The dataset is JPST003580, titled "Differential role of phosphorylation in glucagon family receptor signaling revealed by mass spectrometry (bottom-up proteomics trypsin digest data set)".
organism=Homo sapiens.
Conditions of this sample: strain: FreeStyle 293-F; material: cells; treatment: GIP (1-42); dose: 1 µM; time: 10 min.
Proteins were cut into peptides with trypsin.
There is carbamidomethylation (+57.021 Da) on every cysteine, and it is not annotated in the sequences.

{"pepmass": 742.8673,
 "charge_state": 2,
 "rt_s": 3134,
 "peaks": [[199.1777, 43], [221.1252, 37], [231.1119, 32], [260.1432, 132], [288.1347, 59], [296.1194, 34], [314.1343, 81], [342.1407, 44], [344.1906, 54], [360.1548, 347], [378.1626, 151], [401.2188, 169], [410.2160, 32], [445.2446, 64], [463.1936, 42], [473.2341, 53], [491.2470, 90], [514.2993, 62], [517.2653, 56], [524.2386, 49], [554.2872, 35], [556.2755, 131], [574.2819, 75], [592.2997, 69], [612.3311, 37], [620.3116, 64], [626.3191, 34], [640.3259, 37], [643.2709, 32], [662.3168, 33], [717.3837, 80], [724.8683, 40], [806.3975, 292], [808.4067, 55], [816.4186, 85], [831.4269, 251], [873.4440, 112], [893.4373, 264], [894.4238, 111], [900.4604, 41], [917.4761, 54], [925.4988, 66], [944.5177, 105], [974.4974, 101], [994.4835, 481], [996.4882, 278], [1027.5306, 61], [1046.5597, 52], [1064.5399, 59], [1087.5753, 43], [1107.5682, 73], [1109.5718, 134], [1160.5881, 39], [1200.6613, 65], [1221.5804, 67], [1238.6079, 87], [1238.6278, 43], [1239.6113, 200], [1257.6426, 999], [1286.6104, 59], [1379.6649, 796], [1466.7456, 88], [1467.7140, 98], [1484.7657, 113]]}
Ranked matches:
* ETFLTSPEELYR [90%]
Elemental formula: C67H101N15O23 | Calculated monoisotopic mass: 1483.7195 Da | Intensity explained: 26% | Backbone bonds with an ion: 4 of 11 | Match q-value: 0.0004 | Organism: Homo sapiens | Measured neutral mass: 1483.720 Da | Order taken from the database: E1-F3, P7-R12
Fragment matches: 806.3975 y6, 893.4373 y7, 994.4835 y8, 1107.5682 y9, 554.2872 y9^2, 378.1626 b3, 491.2470 b4, 592.2997 b5, 360.1548 b3-H2O, 473.2341 b4-H2O, 574.2819 b5-H2O, 314.1343 int. SPE